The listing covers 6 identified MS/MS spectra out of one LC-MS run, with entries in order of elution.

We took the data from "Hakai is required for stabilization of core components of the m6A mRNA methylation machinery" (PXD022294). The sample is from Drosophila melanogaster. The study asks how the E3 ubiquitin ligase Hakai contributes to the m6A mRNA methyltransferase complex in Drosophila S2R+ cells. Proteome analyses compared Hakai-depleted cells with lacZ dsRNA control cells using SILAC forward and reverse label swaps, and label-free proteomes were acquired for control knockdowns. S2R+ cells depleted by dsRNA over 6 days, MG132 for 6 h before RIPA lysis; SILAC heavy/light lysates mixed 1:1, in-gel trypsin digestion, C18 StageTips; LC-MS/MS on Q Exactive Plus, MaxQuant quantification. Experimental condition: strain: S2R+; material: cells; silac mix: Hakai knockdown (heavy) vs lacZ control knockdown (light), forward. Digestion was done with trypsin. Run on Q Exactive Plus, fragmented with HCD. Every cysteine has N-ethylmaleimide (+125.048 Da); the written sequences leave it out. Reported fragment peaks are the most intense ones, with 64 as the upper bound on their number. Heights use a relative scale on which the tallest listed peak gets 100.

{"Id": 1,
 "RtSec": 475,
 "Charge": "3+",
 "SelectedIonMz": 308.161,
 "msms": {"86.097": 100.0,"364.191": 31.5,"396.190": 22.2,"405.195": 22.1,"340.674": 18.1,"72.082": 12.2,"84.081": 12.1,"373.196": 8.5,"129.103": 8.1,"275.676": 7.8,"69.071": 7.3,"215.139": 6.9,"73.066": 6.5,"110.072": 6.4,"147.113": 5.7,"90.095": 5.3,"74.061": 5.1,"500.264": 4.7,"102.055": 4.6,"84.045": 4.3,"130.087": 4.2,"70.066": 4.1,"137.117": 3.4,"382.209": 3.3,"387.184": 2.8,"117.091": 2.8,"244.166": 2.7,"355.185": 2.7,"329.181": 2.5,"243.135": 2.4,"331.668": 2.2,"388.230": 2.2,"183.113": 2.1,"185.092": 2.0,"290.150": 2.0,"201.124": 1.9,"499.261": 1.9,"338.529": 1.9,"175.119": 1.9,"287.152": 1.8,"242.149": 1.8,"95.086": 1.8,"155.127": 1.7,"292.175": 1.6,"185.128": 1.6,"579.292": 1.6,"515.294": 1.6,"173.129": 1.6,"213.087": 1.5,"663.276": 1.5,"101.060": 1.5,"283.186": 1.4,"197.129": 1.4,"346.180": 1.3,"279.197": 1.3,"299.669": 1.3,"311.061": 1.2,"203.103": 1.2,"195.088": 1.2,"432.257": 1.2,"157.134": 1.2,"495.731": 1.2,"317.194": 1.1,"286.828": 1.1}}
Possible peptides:
  IETM(+15.99)REK (high, 98%)
Calculated monoisotopic mass: 921.4590 Da; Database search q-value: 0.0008
Peak identities: 147.113 = y1 +K; 74.061 = y1++; 432.257 = y3 +RE; 579.292 = y4 +M(+15.99); 290.150 = y4++; 340.674 = y5++ +T; 405.195 = y6++ +E; 243.135 = b2 +IE; 129.103 = y1-H2O; 130.087 = y1-NH3; 515.294 = y4-CH4SO; 331.668 = y5-H2O++; 373.196 = y6-CH4SO++; 396.190 = y6-H2O++; 215.139 = a2; 286.828 = p-CH4SO+++; 84.045 = immonium E-H2O; 84.081 = immonium K-NH3; 86.097 = immonium L/I; 102.055 = immonium E

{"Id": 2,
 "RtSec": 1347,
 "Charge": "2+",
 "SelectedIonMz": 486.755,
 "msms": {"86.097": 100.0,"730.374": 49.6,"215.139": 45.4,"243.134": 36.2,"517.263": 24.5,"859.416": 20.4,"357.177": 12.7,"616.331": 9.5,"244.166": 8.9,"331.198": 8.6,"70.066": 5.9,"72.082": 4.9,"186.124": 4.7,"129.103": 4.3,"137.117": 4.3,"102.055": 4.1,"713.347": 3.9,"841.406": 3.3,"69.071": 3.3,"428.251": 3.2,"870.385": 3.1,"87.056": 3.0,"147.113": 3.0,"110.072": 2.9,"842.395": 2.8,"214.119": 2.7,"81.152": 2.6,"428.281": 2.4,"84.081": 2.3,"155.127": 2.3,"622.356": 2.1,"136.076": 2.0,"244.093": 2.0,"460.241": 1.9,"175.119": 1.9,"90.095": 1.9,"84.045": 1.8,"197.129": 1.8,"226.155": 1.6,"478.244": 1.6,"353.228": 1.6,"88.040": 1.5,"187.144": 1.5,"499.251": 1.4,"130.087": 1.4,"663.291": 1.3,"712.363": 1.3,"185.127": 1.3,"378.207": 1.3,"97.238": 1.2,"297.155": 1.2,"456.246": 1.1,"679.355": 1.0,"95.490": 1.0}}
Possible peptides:
  IENVGESPK (high, 99%)
Calculated monoisotopic mass: 971.4924 Da; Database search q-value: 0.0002
Peak identities: 147.113 = y1 +K; 244.166 = y2 +P; 331.198 = y3 +S; 460.241 = y4 +E; 517.263 = y5 +G; 616.331 = y6 +V; 730.374 = y7 +N; 859.416 = y8 +E; 243.134 = b2 +IE; 357.177 = b3 +N; 456.246 = b4 +V; 129.103 = y1-H2O; 130.087 = y1-NH3; 226.155 = y2-H2O; 499.251 = y5-H2O; 712.363 = y7-H2O; 713.347 = y7-NH3; 841.406 = y8-H2O; 842.395 = y8-NH3; 215.139 = a2; 428.251 = a4; 478.244 = p-NH3++; 186.124 = internal NV-CO; 214.119 = internal NV; 244.093 = internal EN; 70.066 = immonium P; 72.082 = immonium V; 84.045 = immonium E-H2O; 84.081 = immonium K-NH3; 86.097 = immonium L/I; 87.056 = immonium N; 102.055 = immonium E

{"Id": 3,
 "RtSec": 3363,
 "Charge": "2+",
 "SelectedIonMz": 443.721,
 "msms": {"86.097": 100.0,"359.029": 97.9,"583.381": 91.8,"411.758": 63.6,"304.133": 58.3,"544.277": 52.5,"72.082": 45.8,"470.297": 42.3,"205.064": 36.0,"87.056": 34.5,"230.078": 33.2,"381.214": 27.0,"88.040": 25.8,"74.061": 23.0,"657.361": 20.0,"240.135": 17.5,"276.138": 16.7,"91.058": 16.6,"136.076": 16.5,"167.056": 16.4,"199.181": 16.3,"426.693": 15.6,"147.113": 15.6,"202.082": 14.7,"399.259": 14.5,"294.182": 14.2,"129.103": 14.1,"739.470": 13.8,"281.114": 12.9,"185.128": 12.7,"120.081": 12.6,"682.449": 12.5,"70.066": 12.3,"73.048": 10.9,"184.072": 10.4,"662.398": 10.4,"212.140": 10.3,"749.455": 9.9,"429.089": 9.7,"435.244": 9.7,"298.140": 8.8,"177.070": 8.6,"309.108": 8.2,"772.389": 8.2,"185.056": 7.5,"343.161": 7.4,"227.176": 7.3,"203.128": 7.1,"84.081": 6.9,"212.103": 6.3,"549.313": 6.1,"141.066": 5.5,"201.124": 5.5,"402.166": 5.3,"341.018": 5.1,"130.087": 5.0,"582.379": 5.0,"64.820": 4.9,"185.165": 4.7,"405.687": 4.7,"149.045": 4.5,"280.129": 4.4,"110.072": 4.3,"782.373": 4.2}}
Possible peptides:
  NDIYSFK (high, 99%)
Calculated monoisotopic mass: 885.4232 Da; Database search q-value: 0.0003
Peak identities: 147.113 = y1 +K; 294.182 = y2 +F; 381.214 = y3 +S; 544.277 = y4 +Y; 657.361 = y5 +I; 772.389 = y6 +D; 230.078 = b2 +ND; 343.161 = b3 +I; 129.103 = y1-H2O; 130.087 = y1-NH3; 87.056 = a1; 202.082 = a2; 84.081 = immonium K-NH3; 86.097 = immonium L/I; 88.040 = immonium D; 120.081 = immonium F; 136.076 = immonium Y

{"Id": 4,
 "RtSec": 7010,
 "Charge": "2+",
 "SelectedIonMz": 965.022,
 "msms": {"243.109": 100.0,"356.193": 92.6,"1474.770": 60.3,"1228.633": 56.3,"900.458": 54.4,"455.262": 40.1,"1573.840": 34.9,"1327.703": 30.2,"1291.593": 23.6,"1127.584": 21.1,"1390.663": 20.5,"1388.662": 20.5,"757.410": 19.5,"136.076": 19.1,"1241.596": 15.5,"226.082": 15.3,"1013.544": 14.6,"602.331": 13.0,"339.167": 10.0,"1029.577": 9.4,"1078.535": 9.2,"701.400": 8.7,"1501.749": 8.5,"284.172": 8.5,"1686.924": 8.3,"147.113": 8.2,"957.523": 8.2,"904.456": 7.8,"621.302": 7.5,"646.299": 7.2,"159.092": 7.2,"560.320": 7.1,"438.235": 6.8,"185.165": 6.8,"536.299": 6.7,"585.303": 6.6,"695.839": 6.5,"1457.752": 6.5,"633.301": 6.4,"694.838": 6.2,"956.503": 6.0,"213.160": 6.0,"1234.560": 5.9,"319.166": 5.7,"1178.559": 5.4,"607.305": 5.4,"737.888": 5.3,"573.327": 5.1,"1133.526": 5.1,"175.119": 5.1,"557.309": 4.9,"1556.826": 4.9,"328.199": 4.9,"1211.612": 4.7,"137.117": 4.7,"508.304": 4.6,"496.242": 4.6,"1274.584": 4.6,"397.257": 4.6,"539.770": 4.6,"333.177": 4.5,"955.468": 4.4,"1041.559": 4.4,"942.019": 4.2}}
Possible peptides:
  NQIVFVTNLPNEYLHK (high, 99%)
Calculated monoisotopic mass: 1928.0156 Da; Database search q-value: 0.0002
Peak identities: 147.113 = y1 +K; 284.172 = y2 +H; 397.257 = y3 +L; 560.320 = y4 +Y; 900.458 = y7 +PNE; 1013.544 = y8 +L; 1127.584 = y9 +N; 1228.633 = y10 +T; 1327.703 = y11 +V; 1474.770 = y12 +F; 737.888 = y12++; 1573.840 = y13 +V; 1686.924 = y14 +I; 243.109 = b2 +NQ; 356.193 = b3 +I; 455.262 = b4 +V; 602.331 = b5 +F; 701.400 = b6 +V; 1029.577 = b9 +TNL; 1211.612 = y10-NH3; 1457.752 = y12-NH3; 1556.826 = y13-NH3; 226.082 = b2-NH3; 339.167 = b3-NH3; 438.235 = b4-NH3; 585.303 = b5-NH3; 328.199 = a3; 956.503 = p-NH3++; 185.165 = internal IV-CO; 213.160 = internal IV; 136.076 = immonium Y

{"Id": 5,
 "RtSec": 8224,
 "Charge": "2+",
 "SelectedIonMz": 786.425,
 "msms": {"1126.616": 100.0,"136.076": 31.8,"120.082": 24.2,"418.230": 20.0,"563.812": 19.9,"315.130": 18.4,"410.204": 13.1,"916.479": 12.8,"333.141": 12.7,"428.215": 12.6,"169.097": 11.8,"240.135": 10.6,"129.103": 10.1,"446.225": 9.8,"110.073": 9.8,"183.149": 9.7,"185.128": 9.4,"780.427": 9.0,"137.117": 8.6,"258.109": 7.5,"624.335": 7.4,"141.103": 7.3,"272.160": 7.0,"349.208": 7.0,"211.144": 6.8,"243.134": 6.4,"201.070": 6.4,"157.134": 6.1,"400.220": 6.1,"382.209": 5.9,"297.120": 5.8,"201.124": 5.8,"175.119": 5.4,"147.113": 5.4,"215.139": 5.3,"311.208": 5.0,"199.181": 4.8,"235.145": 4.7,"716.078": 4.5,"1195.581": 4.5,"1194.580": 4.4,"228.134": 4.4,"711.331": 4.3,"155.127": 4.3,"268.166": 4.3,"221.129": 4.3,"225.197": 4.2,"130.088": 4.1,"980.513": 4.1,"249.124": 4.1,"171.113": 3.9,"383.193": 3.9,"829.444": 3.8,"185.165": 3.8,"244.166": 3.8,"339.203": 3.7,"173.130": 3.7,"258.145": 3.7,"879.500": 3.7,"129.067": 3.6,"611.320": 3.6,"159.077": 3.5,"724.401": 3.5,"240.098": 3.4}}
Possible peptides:
  SSTGLPISTYFSALK (fairly high, 90%)
Calculated monoisotopic mass: 1570.8243 Da; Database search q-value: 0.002
Peak identities: 147.113 = y1 +K; 829.444 = y7; 916.479 = y8 +S; 1126.616 = y10 +PI; 563.812 = y10++; 333.141 = b4; 446.225 = b5 +L; 129.103 = y1-H2O; 130.088 = y1-NH3; 258.109 = b3-H2O; 315.130 = b4-H2O; 428.215 = b5-H2O; 418.230 = a5; 157.134 = internal AL-CO; 159.077 = internal TG; 171.113 = internal GL; 173.130 = internal IS-CO; 183.149 = internal LP-CO; 185.128 = internal AL; 201.124 = internal IS; 211.144 = internal LP; 268.166 = internal GLP; 272.160 = internal TGL; 120.082 = immonium F; 136.076 = immonium Y

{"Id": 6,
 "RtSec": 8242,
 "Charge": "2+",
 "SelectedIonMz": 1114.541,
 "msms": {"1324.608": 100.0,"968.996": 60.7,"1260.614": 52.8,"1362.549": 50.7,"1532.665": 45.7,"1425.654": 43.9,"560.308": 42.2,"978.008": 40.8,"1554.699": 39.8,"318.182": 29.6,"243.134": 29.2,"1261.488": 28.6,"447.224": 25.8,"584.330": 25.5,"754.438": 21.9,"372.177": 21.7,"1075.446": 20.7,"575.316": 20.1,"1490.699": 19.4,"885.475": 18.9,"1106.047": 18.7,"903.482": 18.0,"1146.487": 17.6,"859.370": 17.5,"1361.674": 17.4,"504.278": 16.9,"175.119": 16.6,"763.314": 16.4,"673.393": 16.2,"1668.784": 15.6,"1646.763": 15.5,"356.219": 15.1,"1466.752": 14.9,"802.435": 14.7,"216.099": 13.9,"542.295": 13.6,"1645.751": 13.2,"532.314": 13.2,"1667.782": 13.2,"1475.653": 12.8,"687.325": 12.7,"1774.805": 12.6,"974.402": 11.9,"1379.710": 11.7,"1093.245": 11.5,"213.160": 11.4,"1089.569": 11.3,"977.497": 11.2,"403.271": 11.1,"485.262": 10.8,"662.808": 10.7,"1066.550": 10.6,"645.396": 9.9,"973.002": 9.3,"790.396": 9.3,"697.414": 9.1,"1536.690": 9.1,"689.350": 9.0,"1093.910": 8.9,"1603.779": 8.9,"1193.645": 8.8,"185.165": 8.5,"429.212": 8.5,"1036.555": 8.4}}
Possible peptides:
  LVLEELGLTNATDGDCANVR (fairly high, 90%)
Calculated monoisotopic mass: 2227.0791 Da; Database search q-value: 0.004
Peak identities: 175.119 = y1 +R; 687.325 = y5; 859.370 = y7 +GD; 974.402 = y8 +D; 1075.446 = y9 +T; 1146.487 = y10 +A; 213.160 = b2 +LV; 584.330 = b5 +LEE; 697.414 = b6 +L; 754.438 = b7 +G; 185.165 = a2